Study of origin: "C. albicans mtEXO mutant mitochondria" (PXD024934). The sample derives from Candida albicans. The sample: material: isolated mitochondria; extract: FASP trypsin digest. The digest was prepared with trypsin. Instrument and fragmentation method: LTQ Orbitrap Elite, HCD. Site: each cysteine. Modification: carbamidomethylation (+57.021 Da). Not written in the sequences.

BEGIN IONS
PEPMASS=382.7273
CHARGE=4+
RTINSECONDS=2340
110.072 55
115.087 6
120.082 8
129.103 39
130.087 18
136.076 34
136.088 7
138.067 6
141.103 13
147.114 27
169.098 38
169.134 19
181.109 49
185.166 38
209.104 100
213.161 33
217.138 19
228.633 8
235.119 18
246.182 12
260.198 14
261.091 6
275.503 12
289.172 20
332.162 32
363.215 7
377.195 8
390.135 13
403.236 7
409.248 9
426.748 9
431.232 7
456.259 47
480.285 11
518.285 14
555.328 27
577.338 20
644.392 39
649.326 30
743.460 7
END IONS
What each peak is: y1 = 147.114 | y2 = 246.182 | y3 = 409.248 | y4 = 480.285 | y5 = 577.338 | y5^2 = 289.172 | b2 = 209.104 | b4 = 377.195 | b8^2 = 426.748 | y1-18 = 129.103 | y1-17 = 130.087 | a2 = 181.109 | AP-28 internal = 141.103 | AP internal = 169.098 | PH internal = 235.119 | PAY internal = 332.162 | KPH internal = 363.215 | VPAY internal = 431.232 | PAIKPH internal = 644.392 | immonium H = 110.072 | immonium Y = 136.076
Interpretation: HAPAIKPHVPAYVK (0.99)
PTMs: none | Calculated monoisotopic mass: 1526.8722 Da | Precursor error: +5.2 ppm | From protein: Uncharacterized protein (CAALFM_C208900WA, A0A1D8PIC2) | Protein positions: 12-25 | Order taken from the database: H1-A2, P3-A4, I5-H8